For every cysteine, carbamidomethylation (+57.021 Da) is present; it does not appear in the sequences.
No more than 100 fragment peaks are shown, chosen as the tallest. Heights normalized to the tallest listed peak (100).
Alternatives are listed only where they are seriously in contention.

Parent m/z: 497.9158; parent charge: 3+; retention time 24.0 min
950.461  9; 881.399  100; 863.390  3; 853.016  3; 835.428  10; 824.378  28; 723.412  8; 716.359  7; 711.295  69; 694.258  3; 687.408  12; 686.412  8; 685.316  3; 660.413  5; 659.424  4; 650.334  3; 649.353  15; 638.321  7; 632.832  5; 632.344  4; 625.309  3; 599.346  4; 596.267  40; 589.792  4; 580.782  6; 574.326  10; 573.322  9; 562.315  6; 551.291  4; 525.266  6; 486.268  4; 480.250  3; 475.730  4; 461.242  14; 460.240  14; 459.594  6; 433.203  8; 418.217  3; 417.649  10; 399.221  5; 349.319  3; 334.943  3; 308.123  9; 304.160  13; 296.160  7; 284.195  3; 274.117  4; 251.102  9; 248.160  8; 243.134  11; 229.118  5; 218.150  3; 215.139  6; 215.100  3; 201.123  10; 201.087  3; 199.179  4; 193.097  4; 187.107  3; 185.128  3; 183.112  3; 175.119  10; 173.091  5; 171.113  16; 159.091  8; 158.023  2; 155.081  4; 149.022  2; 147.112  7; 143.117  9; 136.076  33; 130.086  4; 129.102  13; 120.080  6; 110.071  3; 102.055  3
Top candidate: EALEVDWSSEKAK 99%
Modified residues: none
Theoretical neutral mass: 1490.7253 Da
Error: +0.2 ppm
Backbone bonds with an ion: 9 of 12
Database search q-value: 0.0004
Source protein: SUMO-activating enzyme subunit 1 (SAE1, Q9UBE0)
Residues: 218-230
Precursor neutral mass: 1490.726 Da
Order not fixed by the main ion series: E1-A2, S9-K11
Identified fragments: 102.055 (a1+), 129.102 (y1-H2O+), 130.086 (y1-NH3+), 147.112 (y1+), 159.091 (imm W), 173.091 (a2+), 201.087 (b2+), 201.123 (y2-NH3+), 218.150 (y2+), 296.160 (b3-H2O+), 418.217 (y7++), 475.730 (y8++), 525.266 (y9++), 562.315 (y5+), 580.782 (y10-H2O++), 589.792 (y10++), 649.353 (y6+), 835.428 (y7+), 950.461 (y8+)

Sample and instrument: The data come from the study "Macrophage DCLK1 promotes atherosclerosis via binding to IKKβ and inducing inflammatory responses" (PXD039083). Taxon: Homo sapiens. Recorded for this sample: strain: HEK293T; material: cell lysate immunoprecipitate; genotype: Flag-DCLK1 overexpression; extract: co-immunoprecipitation. Cleavage enzyme: trypsin. Mass spectrometer: Q Exactive Plus. Fragmentation method: HCD.